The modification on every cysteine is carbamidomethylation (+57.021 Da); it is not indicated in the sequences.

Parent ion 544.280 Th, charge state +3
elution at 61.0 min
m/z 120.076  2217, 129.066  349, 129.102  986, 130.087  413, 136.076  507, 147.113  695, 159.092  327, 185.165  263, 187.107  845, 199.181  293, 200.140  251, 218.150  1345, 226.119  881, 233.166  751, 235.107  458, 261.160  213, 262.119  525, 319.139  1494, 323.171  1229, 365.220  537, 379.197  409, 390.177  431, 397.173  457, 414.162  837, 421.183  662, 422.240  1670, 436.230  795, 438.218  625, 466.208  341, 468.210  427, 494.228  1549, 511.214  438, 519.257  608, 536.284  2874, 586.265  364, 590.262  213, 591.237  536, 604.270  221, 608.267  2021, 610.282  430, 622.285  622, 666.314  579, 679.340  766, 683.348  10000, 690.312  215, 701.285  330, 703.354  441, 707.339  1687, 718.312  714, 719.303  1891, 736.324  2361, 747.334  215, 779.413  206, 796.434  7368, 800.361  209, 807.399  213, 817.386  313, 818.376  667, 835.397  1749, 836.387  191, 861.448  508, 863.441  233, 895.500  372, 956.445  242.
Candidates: {"AGPPPSDNVLFNGFAK": "high"}
Chemical formula: C75H111N19O22; Explained intensity: 79%; Backbone bonds with an ion: 12 of 15; Source protein: laccase (SMACR_06098, A0A8S8ZT16); Residues: 240-255; Precursor neutral mass: 1629.818 Da
Ions assigned:
m/z 147.113: y1+
m/z 218.150: y2+
m/z 365.220: y3+
m/z 422.240: y4+
m/z 536.284: y5+
m/z 683.348: y6+
m/z 796.434: y7+
m/z 895.500: y8+
m/z 703.354: y13++
m/z 129.066: b2+
m/z 226.119: b3+
m/z 323.171: b4+
m/z 622.285: b7+
m/z 736.324: b8+
m/z 835.397: b9+
m/z 129.102: y1-H2O+
m/z 130.087: y1-NH3+
m/z 200.140: y2-H2O+
m/z 519.257: y5-NH3+
m/z 666.314: y6-NH3+
m/z 779.413: y7-NH3+
m/z 604.270: b7-H2O+
m/z 718.312: b8-H2O+
m/z 719.303: b8-NH3+
m/z 817.386: b9-H2O+
m/z 818.376: b9-NH3+
m/z 807.399: a9+
m/z 233.166: internal LF-CO
m/z 261.160: internal LF
m/z 262.119: internal FN
m/z 319.139: internal FNG
m/z 379.197: internal PPPS
m/z 390.177: internal NGFA
m/z 397.173: internal PPSD
m/z 414.162: internal PSDN
m/z 466.208: internal FNGF
m/z 494.228: internal PPPSD
m/z 511.214: internal PPSDN
m/z 608.267: internal PPPSDN
m/z 610.282: internal PPSDNV

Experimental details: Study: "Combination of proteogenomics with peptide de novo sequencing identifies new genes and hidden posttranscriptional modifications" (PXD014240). Organism of origin: Sordaria macrospora. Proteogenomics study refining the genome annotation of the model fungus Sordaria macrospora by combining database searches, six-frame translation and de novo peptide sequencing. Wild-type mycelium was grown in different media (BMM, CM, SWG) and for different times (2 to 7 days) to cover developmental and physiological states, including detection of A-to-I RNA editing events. The sample: strain: R19027 (wild type); genotype: wild type; genome: PRJNA391581; material: mycelium; time: 7 days; medium: BMM liquid medium; method: trypsin digestion, pH 8. Digestion protease: trypsin.